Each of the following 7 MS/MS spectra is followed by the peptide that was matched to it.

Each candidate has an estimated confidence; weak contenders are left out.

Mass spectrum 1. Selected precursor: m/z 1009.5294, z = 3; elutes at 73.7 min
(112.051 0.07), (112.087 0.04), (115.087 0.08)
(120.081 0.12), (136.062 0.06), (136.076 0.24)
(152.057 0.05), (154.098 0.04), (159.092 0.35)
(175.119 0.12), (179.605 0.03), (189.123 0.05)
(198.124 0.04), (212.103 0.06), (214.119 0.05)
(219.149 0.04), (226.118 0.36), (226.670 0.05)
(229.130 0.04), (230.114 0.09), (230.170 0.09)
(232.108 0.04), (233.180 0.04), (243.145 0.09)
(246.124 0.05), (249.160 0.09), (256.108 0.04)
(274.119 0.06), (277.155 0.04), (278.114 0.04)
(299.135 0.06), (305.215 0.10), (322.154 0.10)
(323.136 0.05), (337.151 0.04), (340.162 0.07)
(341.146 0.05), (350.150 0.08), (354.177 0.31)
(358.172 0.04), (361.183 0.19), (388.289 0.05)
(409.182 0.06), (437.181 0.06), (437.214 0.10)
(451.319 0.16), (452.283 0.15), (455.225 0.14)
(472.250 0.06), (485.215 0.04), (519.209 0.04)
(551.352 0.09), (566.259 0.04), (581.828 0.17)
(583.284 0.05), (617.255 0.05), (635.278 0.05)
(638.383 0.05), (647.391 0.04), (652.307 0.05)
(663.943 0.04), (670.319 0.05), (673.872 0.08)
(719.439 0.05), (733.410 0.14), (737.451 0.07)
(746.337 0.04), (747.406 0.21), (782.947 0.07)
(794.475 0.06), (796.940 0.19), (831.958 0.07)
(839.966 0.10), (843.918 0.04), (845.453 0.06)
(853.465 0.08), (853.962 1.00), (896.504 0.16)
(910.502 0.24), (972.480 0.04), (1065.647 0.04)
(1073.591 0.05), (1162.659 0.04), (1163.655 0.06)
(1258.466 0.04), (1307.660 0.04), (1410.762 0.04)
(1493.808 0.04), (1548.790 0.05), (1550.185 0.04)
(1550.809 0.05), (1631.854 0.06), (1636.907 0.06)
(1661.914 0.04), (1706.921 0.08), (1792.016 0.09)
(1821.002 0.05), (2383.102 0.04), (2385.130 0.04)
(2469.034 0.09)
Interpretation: (tmtpro)-FVSVGPRDPSFVNIPQQTQSWYLG, confident, 99%
Interpreted peaks: 853.96 [b13 2+] | 159.09 [imm(W)] | 354.18 [PQQ internal] | 136.08 [imm(Y)] | 910.50 [b14 2+] | 747.41 [b11 2+] | 796.94 [b12 2+] | 581.83 [b8 2+] | 452.28 [b1] | 455.23 [PQQT internal] | 120.08 [imm(F)] | 305.22 [tag ion] | 551.35 [b2] | 673.87 [b10 2+] | 1706.92 [b13] | 340.16 [QQT-H2O internal] | 737.45 [b4] | 845.45 [b13-NH3 2+] | 437.18 [SWY internal] | 794.48 [b5] | 189.12 [y2] | 719.44 [b4-H2O] | 670.32 [PQQTQS internal] | 638.38 [b3] | 583.28 [PQQTQ internal] | 358.17 [QQT internal] | 112.09 [imm(R-NH3)] | 1162.66 [b8] | 1493.81 [b11]

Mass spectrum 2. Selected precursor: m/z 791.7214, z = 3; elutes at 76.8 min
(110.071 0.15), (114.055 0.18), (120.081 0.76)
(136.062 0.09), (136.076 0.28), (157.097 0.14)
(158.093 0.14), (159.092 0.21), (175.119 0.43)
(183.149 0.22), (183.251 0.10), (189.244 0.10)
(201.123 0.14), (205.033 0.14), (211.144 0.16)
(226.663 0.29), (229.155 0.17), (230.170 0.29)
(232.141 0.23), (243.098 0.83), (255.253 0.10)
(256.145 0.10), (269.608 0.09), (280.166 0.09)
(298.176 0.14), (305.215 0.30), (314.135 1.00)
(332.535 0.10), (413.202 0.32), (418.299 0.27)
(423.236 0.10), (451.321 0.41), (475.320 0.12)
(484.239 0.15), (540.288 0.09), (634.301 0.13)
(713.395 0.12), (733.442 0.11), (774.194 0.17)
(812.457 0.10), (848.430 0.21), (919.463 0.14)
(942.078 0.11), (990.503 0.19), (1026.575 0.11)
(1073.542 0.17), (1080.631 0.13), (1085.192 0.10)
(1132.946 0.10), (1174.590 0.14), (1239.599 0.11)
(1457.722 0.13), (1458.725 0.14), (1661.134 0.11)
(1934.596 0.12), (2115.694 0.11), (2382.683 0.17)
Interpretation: (ac)-AEAVAAPISPWTM(ox)AATIQAMER, probable, 90%
Interpreted peaks: 314.14 [b3] | 243.10 [b2] | 175.12 [y1] | 413.20 [b4] | 848.43 [y7] | 159.09 [imm(W)] | 990.50 [y9] | 114.06 [b1] | 1073.54 [y10-CH4SO] | 484.24 [b5] | 158.09 [y1-NH3] | 298.18 [PIS internal] | 1174.59 [y11-CH4SO] | 919.46 [y8] | 1458.73 [y13-CH4SO 13C] | 1457.72 [y13-CH4SO] | 634.30 [y5] | 280.17 [PIS-H2O internal]

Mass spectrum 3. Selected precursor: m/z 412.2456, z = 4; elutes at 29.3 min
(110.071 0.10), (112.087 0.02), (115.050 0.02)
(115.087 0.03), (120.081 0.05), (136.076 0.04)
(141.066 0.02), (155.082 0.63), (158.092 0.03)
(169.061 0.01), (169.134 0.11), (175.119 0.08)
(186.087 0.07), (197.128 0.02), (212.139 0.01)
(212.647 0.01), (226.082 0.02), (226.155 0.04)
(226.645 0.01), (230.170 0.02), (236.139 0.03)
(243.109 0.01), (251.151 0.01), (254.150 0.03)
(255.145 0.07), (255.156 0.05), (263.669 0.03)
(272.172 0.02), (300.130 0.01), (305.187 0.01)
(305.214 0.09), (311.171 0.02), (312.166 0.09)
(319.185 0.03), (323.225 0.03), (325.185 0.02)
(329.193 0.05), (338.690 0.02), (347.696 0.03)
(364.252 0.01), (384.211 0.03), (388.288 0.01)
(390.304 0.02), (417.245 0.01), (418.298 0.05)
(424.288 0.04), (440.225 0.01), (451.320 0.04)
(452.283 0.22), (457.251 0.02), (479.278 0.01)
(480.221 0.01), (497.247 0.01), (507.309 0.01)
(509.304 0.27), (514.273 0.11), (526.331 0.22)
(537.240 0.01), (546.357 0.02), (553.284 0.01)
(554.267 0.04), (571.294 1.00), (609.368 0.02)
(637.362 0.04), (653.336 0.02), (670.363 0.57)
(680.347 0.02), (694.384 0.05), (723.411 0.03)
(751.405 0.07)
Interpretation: (tmtpro)-LRDGVIRDIER, probable, 90%
Interpreted peaks: 670.36 [y5-H2O] | 305.21 [tag ion] | 175.12 [y1] | 418.30 [b1] | 158.09 [y1-NH3] | 112.09 [imm(R-NH3)] | 390.30 [a1] | 417.25 [y3] | 479.28 [y8 2+]

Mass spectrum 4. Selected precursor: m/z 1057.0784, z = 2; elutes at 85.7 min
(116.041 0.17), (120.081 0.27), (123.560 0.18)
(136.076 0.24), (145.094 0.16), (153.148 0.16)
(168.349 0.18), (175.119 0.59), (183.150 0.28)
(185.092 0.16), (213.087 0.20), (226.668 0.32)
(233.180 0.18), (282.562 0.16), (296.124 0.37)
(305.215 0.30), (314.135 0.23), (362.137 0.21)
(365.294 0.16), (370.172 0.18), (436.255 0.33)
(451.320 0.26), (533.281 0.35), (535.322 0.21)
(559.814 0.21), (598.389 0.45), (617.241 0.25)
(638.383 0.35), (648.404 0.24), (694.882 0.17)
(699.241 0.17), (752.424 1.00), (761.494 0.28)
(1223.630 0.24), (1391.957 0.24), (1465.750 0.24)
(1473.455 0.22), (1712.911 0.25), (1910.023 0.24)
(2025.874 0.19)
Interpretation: (tmtpro)-MVLLESEQFLTELTR, probable, 90%
Interpreted peaks: 175.12 [y1] | 436.26 [b1] | 305.22 [tag ion] | 761.49 [b4] | 120.08 [imm(F)] | 1223.63 [y10] | 1465.75 [y12] | 648.40 [b3] | 535.32 [b2]

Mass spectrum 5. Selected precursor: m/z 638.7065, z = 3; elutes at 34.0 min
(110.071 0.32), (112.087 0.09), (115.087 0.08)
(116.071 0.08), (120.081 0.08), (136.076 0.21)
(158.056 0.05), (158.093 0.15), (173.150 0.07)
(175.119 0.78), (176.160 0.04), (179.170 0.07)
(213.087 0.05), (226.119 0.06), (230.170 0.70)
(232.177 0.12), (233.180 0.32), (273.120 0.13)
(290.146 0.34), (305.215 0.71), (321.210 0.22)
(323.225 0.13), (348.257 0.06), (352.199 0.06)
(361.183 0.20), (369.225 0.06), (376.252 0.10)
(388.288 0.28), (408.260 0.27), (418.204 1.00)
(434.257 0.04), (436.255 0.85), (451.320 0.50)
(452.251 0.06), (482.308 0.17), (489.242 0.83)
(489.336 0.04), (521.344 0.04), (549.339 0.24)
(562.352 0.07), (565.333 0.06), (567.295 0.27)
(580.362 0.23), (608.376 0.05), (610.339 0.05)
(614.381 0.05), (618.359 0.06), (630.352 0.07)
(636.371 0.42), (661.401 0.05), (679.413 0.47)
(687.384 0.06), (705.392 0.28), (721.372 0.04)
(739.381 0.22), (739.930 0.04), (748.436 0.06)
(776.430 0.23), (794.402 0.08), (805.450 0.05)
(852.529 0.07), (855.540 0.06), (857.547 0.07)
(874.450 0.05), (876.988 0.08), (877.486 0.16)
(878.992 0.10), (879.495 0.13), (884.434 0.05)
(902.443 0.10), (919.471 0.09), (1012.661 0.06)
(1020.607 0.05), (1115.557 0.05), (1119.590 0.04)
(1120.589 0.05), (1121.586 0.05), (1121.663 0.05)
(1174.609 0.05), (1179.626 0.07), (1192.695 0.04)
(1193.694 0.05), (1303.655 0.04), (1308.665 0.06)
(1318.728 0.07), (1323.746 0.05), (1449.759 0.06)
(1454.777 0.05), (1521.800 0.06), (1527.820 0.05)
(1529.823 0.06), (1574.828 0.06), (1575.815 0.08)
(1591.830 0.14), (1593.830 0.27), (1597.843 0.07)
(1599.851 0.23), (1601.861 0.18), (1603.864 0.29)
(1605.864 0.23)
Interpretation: (tmtpro)-MMATYK(tmtpro)EK(tmtpro), confident, 99%
Interpreted peaks: 436.26 [b1] | 305.22 [tag ion] | 451.32 [y1] | 408.26 [a1] | 567.30 [b2] | 580.36 [y2] | 739.38 [b4] | 136.08 [imm(Y)] | 902.44 [b5] | 562.35 [y2-H2O] | 1012.66 [y3] | 874.45 [a5] | 884.43 [b5-H2O] | 610.34 [a3] | 721.37 [b4-H2O] | 739.93 [y7 2+]

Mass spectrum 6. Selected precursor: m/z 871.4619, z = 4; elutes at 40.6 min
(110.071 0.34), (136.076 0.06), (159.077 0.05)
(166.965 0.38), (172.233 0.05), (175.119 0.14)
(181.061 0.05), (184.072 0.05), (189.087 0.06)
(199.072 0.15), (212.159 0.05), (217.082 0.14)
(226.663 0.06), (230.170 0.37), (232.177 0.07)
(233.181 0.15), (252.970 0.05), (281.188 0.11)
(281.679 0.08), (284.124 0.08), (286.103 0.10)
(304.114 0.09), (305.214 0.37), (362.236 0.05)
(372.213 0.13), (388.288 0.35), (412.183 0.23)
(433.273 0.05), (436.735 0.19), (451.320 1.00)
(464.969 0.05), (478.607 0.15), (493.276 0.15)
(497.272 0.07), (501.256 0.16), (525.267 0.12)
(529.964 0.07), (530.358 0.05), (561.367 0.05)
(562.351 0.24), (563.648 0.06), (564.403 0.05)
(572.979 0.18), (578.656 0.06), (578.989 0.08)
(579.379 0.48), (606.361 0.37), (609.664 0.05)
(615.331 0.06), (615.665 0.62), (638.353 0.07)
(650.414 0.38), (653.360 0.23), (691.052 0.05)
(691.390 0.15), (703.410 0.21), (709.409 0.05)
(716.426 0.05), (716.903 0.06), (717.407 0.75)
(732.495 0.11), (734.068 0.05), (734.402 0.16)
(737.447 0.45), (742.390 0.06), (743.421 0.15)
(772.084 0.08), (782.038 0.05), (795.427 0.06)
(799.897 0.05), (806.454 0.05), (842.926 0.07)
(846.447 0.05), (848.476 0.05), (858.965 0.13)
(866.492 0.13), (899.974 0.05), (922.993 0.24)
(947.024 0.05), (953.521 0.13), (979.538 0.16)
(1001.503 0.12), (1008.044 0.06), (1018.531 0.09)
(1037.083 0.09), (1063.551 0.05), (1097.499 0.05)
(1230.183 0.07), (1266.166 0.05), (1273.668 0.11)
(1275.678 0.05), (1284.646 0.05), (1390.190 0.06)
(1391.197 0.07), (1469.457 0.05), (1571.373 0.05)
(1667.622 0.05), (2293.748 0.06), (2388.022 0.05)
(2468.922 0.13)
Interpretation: (tmtpro)-GMLHEEK(tmtpro)PGEQILEGGSESESAQK(tmtpro), confident, 99%
Interpreted peaks: 451.32 [y1] | 717.41 [b7 2+] | 615.67 [b11 3+] | 579.38 [y2] | 737.45 [y4] | 650.41 [y3] | 606.36 [b3] | 305.21 [tag ion] | 110.07 [imm(H)] | 562.35 [y2-NH3] | 922.99 [b11 2+] | 412.18 [PGEQ internal] | 653.36 [b12 3+] | 436.74 [b5 2+] | 572.98 [b10 3+] | 979.54 [b12 2+] | 501.26 [b6 2+] | 691.39 [EEK(tmtpro) internal] | 478.61 [b7 3+] | 743.42 [b4] | 493.28 [b2] | 199.07 [SE-H2O internal] | 217.08 [SE internal] | 858.97 [b10 2+] | 866.49 [y5] | 953.52 [y6] | 372.21 [b4 2+] | 1001.50 [b6] | 525.27 [PGEQI internal] | 286.10 [SES-H2O internal] | 304.11 [SES internal] | 284.12 [PGE internal] | 281.68 [y2-NH3 2+] | 772.08 [b16 3+] | 529.96 [b9 3+] | 638.35 [PGEQIL internal] | 189.09 [SE-CO internal] | 691.05 [b13 3+] | 848.48 [y5-H2O] | 716.43 [EK(tmtpro)PG internal] | 362.24 [b1] | 734.07 [b14 3+] | 561.37 [y2-H2O] | 530.36 [K(tmtpro)P internal] | 159.08 [SA internal]

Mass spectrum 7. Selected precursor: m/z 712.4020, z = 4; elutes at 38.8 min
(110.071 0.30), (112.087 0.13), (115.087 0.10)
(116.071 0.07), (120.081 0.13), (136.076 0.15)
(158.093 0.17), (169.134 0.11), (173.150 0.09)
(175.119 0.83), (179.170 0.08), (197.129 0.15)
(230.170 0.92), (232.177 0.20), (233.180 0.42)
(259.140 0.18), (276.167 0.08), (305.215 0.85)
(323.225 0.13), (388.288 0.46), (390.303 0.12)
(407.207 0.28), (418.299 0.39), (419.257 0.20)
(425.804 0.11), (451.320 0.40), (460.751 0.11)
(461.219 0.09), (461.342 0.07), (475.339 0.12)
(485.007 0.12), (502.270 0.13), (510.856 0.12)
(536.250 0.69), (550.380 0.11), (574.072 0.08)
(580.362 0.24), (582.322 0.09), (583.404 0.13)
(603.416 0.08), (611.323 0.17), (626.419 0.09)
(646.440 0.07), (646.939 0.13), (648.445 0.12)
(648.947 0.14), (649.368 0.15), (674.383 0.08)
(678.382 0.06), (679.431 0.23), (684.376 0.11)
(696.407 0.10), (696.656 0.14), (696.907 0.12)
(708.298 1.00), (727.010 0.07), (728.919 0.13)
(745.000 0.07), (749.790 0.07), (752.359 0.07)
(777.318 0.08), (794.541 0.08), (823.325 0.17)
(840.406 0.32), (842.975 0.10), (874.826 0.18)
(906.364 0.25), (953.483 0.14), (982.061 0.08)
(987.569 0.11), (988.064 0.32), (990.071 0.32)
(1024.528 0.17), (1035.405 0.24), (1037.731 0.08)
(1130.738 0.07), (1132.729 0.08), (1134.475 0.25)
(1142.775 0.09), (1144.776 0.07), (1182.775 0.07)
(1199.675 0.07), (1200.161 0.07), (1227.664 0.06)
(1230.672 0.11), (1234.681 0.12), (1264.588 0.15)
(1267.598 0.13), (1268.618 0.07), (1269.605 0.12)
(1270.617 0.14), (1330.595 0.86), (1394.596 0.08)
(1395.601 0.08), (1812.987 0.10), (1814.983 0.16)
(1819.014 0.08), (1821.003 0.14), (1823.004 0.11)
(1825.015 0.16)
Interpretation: (tmtpro)-IK(tmtpro)VAK(tmtpro)PVVEM(ox)DGDEMTR, confident, 99%
Interpreted peaks: 708.30 [y6] | 1330.60 [y12-CH4SO] | 305.22 [tag ion] | 175.12 [y1] | 536.25 [y4] | 418.30 [b1] | 407.21 [y3] | 906.36 [y8-CH4SO] | 1134.48 [y10-CH4SO] | 1035.41 [y9-CH4SO] | 259.14 [y2-NH3] | 823.33 [y7] | 158.09 [y1-NH3] | 696.66 [p-CH4SO 4+ 13C] | 112.09 [imm(R-NH3)] | 583.40 [b8 3+] | 510.86 [b4 2+] | 485.01 [b5 3+] | 696.91 [p-CH4SO 4+ 13C2] | 390.30 [a1] | 475.34 [b3 2+] | 550.38 [b7 3+] | 425.80 [b2 2+] | 696.41 [p-CH4SO 4+] | 626.42 [b9 3+] | 1395.60 [y12 13C] | 276.17 [y2] | 1394.60 [y12] | 603.42 [K(tmtpro)VA internal] | 727.01 [b5 2+]

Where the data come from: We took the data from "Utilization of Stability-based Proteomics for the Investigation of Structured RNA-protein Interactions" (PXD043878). The sample originates from Homo sapiens. Recorded for this sample: strain: LNCaP; material: nuclear lysate. Peptides were produced with trypsin as the protease. Acquisition: HCD on Orbitrap Exploris 480.